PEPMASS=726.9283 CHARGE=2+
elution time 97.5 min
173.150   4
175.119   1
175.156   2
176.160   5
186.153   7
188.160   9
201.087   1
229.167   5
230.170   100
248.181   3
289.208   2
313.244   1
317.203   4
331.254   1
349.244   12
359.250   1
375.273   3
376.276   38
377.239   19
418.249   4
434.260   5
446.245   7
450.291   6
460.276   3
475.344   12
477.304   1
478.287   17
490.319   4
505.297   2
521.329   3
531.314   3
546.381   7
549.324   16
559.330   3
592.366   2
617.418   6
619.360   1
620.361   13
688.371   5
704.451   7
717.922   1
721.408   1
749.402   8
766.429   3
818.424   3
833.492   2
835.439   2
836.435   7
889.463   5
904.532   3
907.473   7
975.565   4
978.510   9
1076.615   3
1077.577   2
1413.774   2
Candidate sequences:
* (tmt)-FTAAESAAVK(tmt) [confident, 99%]
Mods: a TMT 6/10/11-plex tag on the N-terminus and a TMT 6/10/11-plex tag on K10; Theoretical neutral mass: 1451.8390 Da; Precursor error: +2.1 ppm; Explained intensity: 79%; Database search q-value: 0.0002
Fragment annotation: int AE 201.087 | tag ion 230.170 | a1 349.244 | y1-NH3 359.250 | y1 376.276 | b1 377.239 | a2 450.291 | b2-H2O 460.276 | y2 475.344 | b2 478.287 | a3 521.329 | b3-H2O 531.314 | y3 546.381 | b3 549.324 | a4 592.366 | y4 617.418 | b4 620.361 | y5 704.451 | precursor-H2O^2 717.922 | a5 721.408 | b5 749.402 | b6-H2O 818.424 | y6 833.492 | b6 836.435 | b7-H2O 889.463 | y7 904.532 | b7 907.473 | y8 975.565 | b8 978.510 | y9 1076.615 | b9 1077.577
Likely interfering peptide: (tmt)-SELEFENK(tmt), charge 2, m/z 727.40; its peaks: b2 446.245 | y2 490.319 | b3 559.330 | y3 619.360 | b4 688.371 | y4 766.429 | b5 835.439

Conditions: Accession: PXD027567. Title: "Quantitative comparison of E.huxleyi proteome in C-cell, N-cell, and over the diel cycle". Sample: Emiliania huxleyi. Proteolytic enzyme: trypsin. Instrument: Q Exactive HF (fragmentation by HCD).